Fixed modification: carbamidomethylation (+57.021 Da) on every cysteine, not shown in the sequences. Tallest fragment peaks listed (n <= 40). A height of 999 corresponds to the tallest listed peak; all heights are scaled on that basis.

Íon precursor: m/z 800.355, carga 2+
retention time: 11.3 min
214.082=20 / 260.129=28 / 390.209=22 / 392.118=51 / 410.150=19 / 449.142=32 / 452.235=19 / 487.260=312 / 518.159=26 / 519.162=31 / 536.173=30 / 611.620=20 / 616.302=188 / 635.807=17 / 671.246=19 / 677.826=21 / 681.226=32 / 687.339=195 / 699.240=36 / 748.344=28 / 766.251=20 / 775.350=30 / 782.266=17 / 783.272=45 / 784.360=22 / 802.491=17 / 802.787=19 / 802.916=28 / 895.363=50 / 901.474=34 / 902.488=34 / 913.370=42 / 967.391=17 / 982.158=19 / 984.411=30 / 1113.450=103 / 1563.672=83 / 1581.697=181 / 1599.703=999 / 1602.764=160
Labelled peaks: 390.209 (y3 +NTR), 487.260 (y4 +P), 616.302 (y5 +E), 687.339 (y6 +A), 901.474 (y8 +TL), 392.118 (b4), 449.142 (b5 +G), 536.173 (b6 +S), 699.240 (b7 +Y), 913.370 (b9 +TL), 984.411 (b10 +A), 1113.450 (b11 +E), 518.159 (b6-18), 681.226 (b7-18), 782.266 (b8-18), 895.363 (b9-18), 671.246 (a7), 1599.703 (p)
Suggested sequence: CSSGGSYTLAEPNTR
ID confidence: almost certain
Molecular formula: C64H102N20O26S
Explained intensity: 72%
Bonds covered: 8 of 14
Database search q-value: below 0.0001
Neutral mass: 1598.695 Da
Order not fixed by the main ion series: C1-G4, T8-L9, N13-R15

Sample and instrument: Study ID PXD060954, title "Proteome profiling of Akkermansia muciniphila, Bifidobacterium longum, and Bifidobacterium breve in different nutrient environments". Organism(s): Akkermansia muciniphila ATCC BAA-835. The sample: strain: ATCC BAA-835; treatment: monoculture; medium: BHI base medium; material: cell pellet; time: 24 h. The protein sample was treated with trypsin for digestion. Which instrument? timsTOF Pro.